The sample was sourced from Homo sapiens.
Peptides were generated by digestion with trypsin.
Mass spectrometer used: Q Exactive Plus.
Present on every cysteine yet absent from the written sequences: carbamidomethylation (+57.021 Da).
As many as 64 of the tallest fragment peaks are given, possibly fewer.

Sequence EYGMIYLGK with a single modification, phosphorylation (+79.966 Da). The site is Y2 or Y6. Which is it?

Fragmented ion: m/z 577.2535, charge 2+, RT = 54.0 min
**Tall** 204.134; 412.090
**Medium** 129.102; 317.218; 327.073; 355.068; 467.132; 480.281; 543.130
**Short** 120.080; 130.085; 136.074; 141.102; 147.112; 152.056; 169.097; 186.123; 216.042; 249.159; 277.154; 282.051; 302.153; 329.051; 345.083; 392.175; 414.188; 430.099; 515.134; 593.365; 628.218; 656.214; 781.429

Site assignment: Y2 (EY[+79.9663]GMIYLGK). Ion(s) y4+ at 480.281, y5+ at 593.365 and y7+ at 781.429: match for Y2, no match for Y6.

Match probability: 99%
Peaks accounted for: 129.10 = y1-H2O+, 130.09 = y1-NH3+, 136.07 = imm. Y, 147.11 = y1+, 186.12 = y2-H2O+, 204.13 = y2+, 216.04 = imm. Y(ph), 249.16 = int. IY-CO, 277.15 = int. IY, 302.15 = int. GMI, 317.22 = y3+, 345.08 = a2+, 355.07 = b2-H2O+, 412.09 = b3-H2O+, 430.10 = b3+, 480.28 = y4+, 543.13 = b4-H2O+, 593.37 = y5+, 656.21 = b5-H2O+, 781.43 = y7+